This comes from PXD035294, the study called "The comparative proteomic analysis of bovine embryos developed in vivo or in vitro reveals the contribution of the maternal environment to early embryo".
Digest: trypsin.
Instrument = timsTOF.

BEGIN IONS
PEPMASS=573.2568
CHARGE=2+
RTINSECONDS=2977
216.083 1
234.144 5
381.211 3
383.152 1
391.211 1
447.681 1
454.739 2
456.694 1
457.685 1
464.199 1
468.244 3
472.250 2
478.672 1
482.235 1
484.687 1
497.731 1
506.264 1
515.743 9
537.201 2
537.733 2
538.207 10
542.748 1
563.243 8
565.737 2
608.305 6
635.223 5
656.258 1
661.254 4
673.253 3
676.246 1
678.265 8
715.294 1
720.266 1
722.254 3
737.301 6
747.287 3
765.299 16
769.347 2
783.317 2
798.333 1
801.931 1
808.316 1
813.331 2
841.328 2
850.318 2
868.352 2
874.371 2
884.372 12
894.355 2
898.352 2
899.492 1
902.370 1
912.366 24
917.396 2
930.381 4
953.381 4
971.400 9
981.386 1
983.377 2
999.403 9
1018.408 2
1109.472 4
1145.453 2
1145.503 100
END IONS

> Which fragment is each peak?
1145.50: parent
912.37: b7
884.37: a7
971.40: a8
999.40: b8
678.27: b5
234.14: y2
468.24: y4
894.36: b7-H2O
841.33: b6
813.33: a6
981.39: b8-H2O
447.68: b7-H2O++

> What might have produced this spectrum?
KC(+57.02)C(+57.02)TQYASK
ID confidence: fairly high, 90%